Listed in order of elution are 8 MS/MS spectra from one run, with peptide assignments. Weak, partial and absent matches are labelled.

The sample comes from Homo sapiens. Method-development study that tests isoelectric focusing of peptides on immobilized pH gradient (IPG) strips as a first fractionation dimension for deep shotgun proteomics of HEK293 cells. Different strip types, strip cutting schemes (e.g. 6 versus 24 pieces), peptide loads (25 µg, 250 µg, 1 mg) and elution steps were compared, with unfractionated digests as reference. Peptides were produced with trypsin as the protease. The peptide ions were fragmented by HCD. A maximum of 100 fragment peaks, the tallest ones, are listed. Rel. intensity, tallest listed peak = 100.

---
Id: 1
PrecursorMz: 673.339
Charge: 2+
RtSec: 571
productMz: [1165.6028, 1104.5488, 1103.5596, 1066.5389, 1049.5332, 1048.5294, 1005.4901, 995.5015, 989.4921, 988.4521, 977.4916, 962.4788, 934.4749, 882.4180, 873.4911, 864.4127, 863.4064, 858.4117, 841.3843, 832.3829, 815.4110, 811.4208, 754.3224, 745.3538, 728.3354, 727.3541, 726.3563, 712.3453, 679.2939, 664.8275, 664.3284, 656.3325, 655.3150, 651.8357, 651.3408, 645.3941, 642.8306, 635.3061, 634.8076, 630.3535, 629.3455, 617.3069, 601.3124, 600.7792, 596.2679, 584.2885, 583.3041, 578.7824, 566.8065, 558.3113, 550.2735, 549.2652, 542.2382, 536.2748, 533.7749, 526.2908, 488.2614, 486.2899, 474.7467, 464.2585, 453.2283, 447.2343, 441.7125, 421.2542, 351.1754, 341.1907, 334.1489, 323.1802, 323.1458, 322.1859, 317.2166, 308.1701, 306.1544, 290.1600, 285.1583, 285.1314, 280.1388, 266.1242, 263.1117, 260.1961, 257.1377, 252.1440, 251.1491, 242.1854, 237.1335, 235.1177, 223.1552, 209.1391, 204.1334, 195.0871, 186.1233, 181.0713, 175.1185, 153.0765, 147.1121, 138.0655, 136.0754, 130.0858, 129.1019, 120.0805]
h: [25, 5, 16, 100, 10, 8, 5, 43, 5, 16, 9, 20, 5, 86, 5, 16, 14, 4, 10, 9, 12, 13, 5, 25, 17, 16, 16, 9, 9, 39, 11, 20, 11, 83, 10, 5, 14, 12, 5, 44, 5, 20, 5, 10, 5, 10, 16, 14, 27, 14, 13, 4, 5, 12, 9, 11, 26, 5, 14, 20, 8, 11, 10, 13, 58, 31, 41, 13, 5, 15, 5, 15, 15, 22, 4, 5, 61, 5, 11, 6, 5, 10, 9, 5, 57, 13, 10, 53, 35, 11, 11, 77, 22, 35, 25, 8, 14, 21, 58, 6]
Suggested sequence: (+43.01)-HVALHQEFHGK, probability 0.99
Modified residues: carbamylation on the N-terminus; Cleavages seen: 10 of 10; Protein match: Protein FMC1 homolog (FMC1, Q96HJ9); Protein positions: 76-86
Labelled peaks:
y1: 147.11
y2: 204.13
y3: 341.19
y4: 488.26
y5: 617.31
y6: 745.35
y7: 882.42
y7++: 441.71
y8: 995.50
y9: 1066.54
y9++: 533.77
y10: 1165.60
y10++: 583.30
b1: 181.07
b2: 280.14
b3: 351.18
b4: 464.26
b5: 601.31
b7: 858.41
b8: 1005.49
y1-H2O: 129.10
y1-NH3: 130.09
y2-H2O: 186.12
y6-H2O: 727.35
y6-NH3: 728.34
y7-H2O: 864.41
y8-H2O: 977.49
y9-H2O: 1048.53
b6-NH3: 712.35
b7-NH3: 841.38
b8-NH3: 988.45
a1: 153.08
a2: 252.14
a3: 323.18
p-H2O++: 664.33
p-NH3++: 664.83
int(HG): 195.09
int(LH-CO): 223.16
int(LH): 251.15
int(FH-CO): 257.14
int(HQ): 266.12
int(FH): 285.13
int(ALH): 322.19
int(VALH): 421.25
immonium F: 120.08
y9-H2O M+1: 1049.53

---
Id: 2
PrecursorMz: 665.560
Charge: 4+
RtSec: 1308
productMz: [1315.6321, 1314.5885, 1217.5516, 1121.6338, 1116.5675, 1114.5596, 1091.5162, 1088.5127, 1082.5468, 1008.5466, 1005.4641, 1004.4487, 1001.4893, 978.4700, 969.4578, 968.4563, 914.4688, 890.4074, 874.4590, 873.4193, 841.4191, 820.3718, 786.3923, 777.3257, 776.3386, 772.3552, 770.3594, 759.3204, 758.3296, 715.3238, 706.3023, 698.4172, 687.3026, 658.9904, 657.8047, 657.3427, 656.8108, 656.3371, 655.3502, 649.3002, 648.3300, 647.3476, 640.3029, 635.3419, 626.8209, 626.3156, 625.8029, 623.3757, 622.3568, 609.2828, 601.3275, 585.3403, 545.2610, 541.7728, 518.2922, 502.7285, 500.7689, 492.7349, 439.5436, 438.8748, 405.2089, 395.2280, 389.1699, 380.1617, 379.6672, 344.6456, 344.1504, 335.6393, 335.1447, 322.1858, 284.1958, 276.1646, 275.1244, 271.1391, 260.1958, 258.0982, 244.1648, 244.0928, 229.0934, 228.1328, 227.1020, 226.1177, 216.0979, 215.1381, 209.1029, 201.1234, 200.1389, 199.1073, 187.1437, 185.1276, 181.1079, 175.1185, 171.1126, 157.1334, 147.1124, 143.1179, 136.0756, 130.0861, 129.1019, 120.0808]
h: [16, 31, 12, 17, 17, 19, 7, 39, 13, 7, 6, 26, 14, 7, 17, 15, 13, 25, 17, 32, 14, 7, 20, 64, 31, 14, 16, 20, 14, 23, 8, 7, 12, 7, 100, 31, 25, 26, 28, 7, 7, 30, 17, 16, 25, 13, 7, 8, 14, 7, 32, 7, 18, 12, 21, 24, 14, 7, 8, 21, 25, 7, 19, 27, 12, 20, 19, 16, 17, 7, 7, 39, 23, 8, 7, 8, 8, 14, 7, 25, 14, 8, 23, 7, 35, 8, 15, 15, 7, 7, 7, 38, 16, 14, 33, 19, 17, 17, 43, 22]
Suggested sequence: HHN(+0.98)QSTAINLNNPESQSMHLETR, probability 0.40; alternatively HHNQ(+0.98)STAINLNNPESQSMHLETR, probability 0.35; alternatively HHNQSTAIN(+0.98)LNNPESQSMHLETR, probability 0.20
Protein match: Eukaryotic translation initiation factor 3 subunit A (EIF3A, Q14152); Protein positions: 211-233
Labelled peaks for the leading candidate:
y1: 175.12
y2: 276.16
y3: 405.21
y4: 518.29
y5: 655.35
y6: 786.39
y7: 873.42
y8: 1001.49
y9: 1088.51
y10: 1217.55
y10++: 609.28
y11: 1314.59
y11++: 657.80
y11+++: 438.87
b2: 275.12
b7: 777.33
b7++: 389.17
b8: 890.41
b9: 1004.45
b9++: 502.73
y8-NH3++: 492.73
y11-NH3++: 649.30
y17-H2O++: 968.46
b6-H2O++: 344.65
b7-H2O: 759.32
b7-H2O++: 380.16

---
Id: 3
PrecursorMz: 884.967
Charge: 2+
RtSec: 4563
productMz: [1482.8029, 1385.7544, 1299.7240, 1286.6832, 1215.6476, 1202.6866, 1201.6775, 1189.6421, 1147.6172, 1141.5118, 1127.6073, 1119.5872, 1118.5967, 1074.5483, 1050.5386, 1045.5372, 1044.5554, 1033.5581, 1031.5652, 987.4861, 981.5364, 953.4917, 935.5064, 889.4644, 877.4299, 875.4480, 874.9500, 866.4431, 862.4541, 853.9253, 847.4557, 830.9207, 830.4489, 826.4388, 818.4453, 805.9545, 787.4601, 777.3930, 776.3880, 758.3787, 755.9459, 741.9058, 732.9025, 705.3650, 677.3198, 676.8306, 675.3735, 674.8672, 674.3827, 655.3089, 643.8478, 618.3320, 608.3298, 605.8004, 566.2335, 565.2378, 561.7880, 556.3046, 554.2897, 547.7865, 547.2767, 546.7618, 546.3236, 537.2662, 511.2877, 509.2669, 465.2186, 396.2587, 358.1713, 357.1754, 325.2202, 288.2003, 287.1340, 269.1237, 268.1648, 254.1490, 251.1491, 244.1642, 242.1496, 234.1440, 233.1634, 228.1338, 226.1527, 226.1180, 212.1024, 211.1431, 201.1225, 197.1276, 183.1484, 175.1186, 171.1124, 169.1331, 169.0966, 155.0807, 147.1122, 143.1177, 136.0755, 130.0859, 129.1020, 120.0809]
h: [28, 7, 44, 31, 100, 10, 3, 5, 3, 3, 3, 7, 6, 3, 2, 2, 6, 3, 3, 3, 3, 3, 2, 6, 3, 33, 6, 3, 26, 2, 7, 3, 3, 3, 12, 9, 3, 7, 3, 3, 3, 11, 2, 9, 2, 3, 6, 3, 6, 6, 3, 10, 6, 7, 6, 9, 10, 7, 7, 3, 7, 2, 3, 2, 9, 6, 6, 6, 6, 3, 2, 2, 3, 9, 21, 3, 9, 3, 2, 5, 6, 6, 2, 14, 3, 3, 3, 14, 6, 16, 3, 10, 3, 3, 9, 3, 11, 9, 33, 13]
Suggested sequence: (+43.01)-DKPVAPSNVLSMAQLR, probability 0.99
Modified residues: carbamylation on the N-terminus; Cleavages seen: 12 of 15; Protein match: DNA-directed RNA polymerase III subunit RPC5 (POLR3E, Q9NVU0); Protein positions: 259-274
Labelled peaks:
y1: 175.12
y2: 288.20
y5: 618.33
y6: 705.37
y7: 818.45
y9: 1031.57
y10: 1118.60
y11: 1215.65
y11++: 608.33
y12: 1286.68
y12++: 643.85
y13: 1385.75
y14: 1482.80
y14++: 741.91
y15++: 805.95
b2: 287.13
b5: 554.29
y14-H2O++: 732.90
b2-H2O: 269.12
b5-NH3: 537.27
int(PVA): 268.16
int(KPV): 325.22
int(KPVA): 396.26
int(PSNVL): 511.29

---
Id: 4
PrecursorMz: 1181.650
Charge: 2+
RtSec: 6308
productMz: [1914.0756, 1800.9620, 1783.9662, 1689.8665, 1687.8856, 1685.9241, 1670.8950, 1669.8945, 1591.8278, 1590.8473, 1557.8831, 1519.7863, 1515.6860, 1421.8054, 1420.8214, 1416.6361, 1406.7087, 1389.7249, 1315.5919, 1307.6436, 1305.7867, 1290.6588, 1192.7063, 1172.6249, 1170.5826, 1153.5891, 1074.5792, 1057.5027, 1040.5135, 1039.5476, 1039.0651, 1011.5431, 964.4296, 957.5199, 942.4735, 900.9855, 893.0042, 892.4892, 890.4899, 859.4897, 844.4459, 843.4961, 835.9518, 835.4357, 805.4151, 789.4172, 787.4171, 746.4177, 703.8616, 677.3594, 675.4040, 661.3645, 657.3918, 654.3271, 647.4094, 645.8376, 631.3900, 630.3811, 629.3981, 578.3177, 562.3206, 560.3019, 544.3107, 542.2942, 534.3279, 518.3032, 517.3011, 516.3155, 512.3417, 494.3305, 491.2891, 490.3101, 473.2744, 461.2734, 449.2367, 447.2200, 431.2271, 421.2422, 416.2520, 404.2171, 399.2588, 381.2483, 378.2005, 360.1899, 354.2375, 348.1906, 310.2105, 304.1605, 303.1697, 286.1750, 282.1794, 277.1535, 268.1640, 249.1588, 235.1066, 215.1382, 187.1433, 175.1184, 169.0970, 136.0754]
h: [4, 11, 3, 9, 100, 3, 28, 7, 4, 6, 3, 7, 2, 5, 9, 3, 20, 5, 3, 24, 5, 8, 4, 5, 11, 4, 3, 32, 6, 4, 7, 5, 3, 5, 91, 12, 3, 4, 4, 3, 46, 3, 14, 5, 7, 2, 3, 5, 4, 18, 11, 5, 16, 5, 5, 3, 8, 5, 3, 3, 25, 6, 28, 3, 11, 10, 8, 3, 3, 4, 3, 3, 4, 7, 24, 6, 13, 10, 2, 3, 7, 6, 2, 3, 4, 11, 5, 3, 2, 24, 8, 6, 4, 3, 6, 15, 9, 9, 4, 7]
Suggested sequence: TLAYLLPAIVHIN(+0.98)HQPYLER, probability 0.99
Modified residues: deamidation on N13; Cleavages seen: 16 of 19; Protein match: Probable ATP-dependent RNA helicase DDX17 (DDX17, Q92841); Protein positions: 222-241
Labelled peaks:
y1: 175.12
y2: 304.16
y5: 677.36
y6: 805.42
y7: 942.47
y8: 1057.50
y9: 1170.58
y10: 1307.64
y10++: 654.33
y11: 1406.71
y11++: 703.86
y12: 1519.79
y13: 1590.85
y14: 1687.89
y14++: 844.45
y15: 1800.96
y15++: 900.99
y16: 1914.08
y16++: 957.52
y17++: 1039.07
y18++: 1074.58
b2: 215.14
b3: 286.18
b4: 449.24
b5: 562.32
b6: 675.40
b8: 843.50
b11: 1192.71
b12: 1305.79
b13: 1420.82
b14: 1557.88
b15: 1685.92
y6-H2O: 787.42
y14-H2O: 1669.89
y14-H2O++: 835.44
y15-NH3: 1783.97
b3-H2O: 268.16
b4-H2O: 431.23
b5-H2O: 544.31
b6-H2O: 657.39
a2: 187.14
a4: 421.24
a5: 534.33
a6: 647.41
p-H2O++: 1172.62
int(PA): 169.10
int(AY): 235.11
int(YL-CO): 249.16
int(YL): 277.15
int(LPA): 282.18
int(LAY): 348.19
int(PAIV): 381.25
int(LAYL): 461.27
int(PAIVH): 518.30
int(PAIVHI): 631.39
immonium Y: 136.08

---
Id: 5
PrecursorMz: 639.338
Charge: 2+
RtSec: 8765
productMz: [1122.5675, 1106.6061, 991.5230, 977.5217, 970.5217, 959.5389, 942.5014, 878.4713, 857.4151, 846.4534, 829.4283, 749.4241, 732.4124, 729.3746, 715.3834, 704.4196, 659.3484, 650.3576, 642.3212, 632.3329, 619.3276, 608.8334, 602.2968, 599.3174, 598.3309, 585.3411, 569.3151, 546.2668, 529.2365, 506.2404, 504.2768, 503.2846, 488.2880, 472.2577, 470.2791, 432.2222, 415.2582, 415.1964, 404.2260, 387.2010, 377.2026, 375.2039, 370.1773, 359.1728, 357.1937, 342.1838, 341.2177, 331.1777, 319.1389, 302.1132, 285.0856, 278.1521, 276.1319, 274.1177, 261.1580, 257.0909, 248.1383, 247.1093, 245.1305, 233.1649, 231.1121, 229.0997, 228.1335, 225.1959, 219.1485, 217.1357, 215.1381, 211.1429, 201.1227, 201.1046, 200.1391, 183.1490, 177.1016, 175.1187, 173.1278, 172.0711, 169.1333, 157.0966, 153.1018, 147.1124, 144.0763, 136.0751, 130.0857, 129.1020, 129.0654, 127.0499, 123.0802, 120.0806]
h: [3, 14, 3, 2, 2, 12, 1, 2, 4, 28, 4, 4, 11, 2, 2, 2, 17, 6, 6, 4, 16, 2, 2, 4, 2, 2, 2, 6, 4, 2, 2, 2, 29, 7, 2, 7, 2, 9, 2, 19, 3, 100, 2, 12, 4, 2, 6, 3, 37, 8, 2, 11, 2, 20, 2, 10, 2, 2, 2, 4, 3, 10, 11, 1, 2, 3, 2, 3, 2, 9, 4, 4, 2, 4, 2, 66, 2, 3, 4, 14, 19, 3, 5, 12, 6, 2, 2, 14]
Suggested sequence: (+43.01)-QFINLMLPMK, probability 0.99
Modified residues: carbamylation on the N-terminus; Cleavages seen: 9 of 9; Protein match: DNA-dependent protein kinase catalytic subunit (PRKDC, P78527); Protein positions: 3966-3975
Labelled peaks:
y1: 147.11
y2: 278.15
y3: 375.20
y4: 488.29
y5: 619.33
y6: 732.41
y7: 846.45
y8: 959.54
y9: 1106.61
b1: 172.07
b2: 319.14
b3: 432.22
b4: 546.27
b5: 659.35
y1-H2O: 129.10
y1-NH3: 130.09
y3-H2O: 357.19
y4-H2O: 470.28
y5-NH3: 602.30
y6-NH3: 715.38
y7-NH3: 829.43
b2-NH3: 302.11
b3-NH3: 415.20
b4-NH3: 529.24
b5-NH3: 642.32
a1: 144.08
a3: 404.23
int(LP-CO): 183.15
int(IN-CO): 200.14
int(PM-CO): 201.10
int(LP): 211.14
int(LM-CO): 217.14
int(IN): 228.13
int(PM): 229.10
int(FI-CO): 233.16
int(LM): 245.13
int(FI): 261.16
int(INL): 341.22
int(MLP): 342.18
int(NLM): 359.17
int(INLM): 472.26
immonium F: 120.08

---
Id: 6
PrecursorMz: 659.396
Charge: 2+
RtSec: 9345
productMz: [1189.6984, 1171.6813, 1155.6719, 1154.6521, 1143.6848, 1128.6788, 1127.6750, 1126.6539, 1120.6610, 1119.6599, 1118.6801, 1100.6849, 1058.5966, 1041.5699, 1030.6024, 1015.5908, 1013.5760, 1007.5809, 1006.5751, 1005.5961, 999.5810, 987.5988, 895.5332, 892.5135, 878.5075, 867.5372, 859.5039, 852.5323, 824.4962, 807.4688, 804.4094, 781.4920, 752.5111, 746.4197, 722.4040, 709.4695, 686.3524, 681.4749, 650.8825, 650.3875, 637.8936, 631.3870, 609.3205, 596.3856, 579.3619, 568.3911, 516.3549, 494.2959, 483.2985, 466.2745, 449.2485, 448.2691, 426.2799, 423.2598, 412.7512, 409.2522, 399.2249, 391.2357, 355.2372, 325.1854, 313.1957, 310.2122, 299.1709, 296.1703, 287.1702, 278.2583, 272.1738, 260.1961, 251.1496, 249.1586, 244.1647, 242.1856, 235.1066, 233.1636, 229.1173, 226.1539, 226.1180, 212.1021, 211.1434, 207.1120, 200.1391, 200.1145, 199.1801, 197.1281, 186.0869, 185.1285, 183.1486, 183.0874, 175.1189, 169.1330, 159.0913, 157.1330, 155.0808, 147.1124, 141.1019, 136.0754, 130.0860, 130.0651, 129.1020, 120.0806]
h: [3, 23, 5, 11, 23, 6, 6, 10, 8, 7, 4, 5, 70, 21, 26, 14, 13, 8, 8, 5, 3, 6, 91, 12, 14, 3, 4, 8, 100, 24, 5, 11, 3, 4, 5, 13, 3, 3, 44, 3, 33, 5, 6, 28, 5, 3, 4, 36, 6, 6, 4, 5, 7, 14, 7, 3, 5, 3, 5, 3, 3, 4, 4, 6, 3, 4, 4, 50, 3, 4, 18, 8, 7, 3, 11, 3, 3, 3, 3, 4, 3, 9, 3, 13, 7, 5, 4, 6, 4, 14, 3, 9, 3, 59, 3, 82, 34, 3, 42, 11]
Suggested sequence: (+43.01)-RILGLLDAYLK, probability 0.99
Modified residues: carbamylation on the N-terminus; Cleavages seen: 10 of 10; Protein match: Elongation factor 1-gamma (EEF1G, P26641); Protein positions: 137-147
Labelled peaks:
y1: 147.11
y2: 260.20
y3: 423.26
y4: 494.30
y5: 609.32
y6: 722.40
y8: 892.51
y9: 1005.60
y10: 1118.68
b1: 200.11
b2: 313.20
b3: 426.28
b4: 483.30
b5: 596.39
b6: 709.47
b6++: 355.24
b7: 824.50
b7++: 412.75
b8: 895.53
b8++: 448.27
b9: 1058.60
b10: 1171.68
y1-H2O: 129.10
y1-NH3: 130.09
y2-H2O: 242.19
b2-NH3: 296.17
b3-NH3: 409.25
b4-NH3: 466.27
b5-NH3: 579.36
b7-NH3: 807.47
b8-NH3: 878.51
b9-NH3: 1041.57
b10-NH3: 1154.65
a5: 568.39
a6: 681.47
a8: 867.54
a9: 1030.60
a10: 1143.68
p-H2O++: 650.39
p-NH3++: 650.88
int(AY-CO): 207.11
int(LD): 229.12
int(AY): 235.11
int(GLLD): 399.22
immonium Y: 136.08

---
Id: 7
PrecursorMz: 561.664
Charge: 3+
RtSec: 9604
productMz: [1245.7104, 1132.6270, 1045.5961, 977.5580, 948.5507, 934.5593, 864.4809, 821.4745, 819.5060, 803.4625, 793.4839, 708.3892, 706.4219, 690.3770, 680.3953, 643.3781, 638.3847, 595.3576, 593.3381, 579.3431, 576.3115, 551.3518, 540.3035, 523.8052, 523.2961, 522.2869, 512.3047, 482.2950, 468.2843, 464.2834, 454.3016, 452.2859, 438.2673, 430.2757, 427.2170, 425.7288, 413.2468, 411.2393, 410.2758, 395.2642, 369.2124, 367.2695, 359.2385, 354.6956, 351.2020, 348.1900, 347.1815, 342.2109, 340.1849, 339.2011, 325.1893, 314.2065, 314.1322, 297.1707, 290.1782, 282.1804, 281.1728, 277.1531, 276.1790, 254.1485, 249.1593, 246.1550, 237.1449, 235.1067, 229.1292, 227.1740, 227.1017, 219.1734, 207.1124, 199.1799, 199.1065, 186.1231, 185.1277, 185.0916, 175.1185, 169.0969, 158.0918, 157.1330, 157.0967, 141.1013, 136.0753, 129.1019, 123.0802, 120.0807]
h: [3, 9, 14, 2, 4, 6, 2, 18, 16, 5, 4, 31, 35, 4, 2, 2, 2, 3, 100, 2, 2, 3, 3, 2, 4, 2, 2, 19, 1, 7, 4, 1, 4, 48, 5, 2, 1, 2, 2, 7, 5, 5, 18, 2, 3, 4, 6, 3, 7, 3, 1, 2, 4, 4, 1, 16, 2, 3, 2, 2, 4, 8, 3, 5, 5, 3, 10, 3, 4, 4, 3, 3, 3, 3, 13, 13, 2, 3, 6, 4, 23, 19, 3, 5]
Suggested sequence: GVPALLSPELLYALAR, probability 0.99
Modified residues: none; Cleavages seen: 14 of 15; Protein match: Fucose mutarotase (FUOM, A2VDF0); Protein positions: 6-21
Labelled peaks:
y1: 175.12
y2: 246.16
y3: 359.24
y4: 430.28
y5: 593.34
y5++: 297.17
y6: 706.42
y7: 819.51
y8: 948.55
y9: 1045.60
y10: 1132.63
y11: 1245.71
b2: 157.10
b3: 254.15
b4: 325.19
b5: 438.27
b6: 551.35
b7: 638.38
b9: 864.48
b10: 977.56
y1-NH3: 158.09
y2-NH3: 229.13
y3-NH3: 342.21
y4-NH3: 413.25
y5-NH3: 576.31
a2: 129.10
a5: 410.28
int(PA-CO): 141.10
int(AL-CO): 157.13
int(PA): 169.10
int(SP): 185.09
int(AL): 185.13
int(PE-CO): 199.11
int(LL-CO): 199.18
int(YA-CO): 207.11
int(PE): 227.10
int(LL): 227.17
int(YA): 235.11
int(LY-CO): 249.16
int(LY): 277.15
int(PAL): 282.18
int(SPE): 314.13
int(LLS): 314.21
int(PEL): 340.18
int(LYA): 348.19
int(PALL): 395.26
int(LSPE): 427.22
int(PALLS): 482.30
int(PALLSP): 579.34
immonium Y: 136.08

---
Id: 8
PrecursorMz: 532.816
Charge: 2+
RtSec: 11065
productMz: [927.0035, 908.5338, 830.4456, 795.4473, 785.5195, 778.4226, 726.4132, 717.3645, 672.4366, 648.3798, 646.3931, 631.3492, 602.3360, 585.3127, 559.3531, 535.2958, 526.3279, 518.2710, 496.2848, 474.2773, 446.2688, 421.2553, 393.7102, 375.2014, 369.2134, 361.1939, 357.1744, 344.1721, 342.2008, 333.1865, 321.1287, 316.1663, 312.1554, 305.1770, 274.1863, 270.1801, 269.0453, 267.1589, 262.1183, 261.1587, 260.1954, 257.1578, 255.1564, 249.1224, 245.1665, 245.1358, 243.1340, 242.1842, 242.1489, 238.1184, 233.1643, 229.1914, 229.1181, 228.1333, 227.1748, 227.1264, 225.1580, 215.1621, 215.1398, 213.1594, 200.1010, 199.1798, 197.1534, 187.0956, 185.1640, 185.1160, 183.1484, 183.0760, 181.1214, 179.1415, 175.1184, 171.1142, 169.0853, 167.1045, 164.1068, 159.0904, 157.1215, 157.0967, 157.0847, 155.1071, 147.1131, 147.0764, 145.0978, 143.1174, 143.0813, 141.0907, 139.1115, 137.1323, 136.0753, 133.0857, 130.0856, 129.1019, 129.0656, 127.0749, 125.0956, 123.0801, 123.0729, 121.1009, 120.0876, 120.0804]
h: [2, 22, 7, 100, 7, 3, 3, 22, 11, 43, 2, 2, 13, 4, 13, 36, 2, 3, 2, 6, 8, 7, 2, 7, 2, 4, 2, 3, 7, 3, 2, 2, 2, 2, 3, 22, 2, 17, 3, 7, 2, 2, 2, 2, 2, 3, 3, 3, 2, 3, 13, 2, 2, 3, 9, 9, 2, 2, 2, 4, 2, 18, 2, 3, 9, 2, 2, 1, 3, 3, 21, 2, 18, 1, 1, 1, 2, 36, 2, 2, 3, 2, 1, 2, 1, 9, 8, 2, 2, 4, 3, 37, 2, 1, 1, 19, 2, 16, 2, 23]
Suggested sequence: (+43.01)-LIFLNFVR, probability 0.99
Modified residues: carbamylation on the N-terminus; Cleavages seen: 7 of 7; Protein match: Lysophosphatidylserine lipase ABHD12 (ABHD12, Q8N2K0); Protein positions: 100-107
Labelled peaks:
y1: 175.12
y2: 274.19
y3: 421.26
y4: 535.30
y5: 648.38
y6: 795.45
y7: 908.53
b1: 157.10
b2: 270.18
y2-NH3: 257.16
y4-NH3: 518.27
y5-NH3: 631.35
y6-NH3: 778.42
a1: 129.10
a2: 242.18
int(LN): 228.13
int(IF-CO): 233.16
int(IF): 261.16
int(NF): 262.12
int(FLN): 375.20
immonium F: 120.08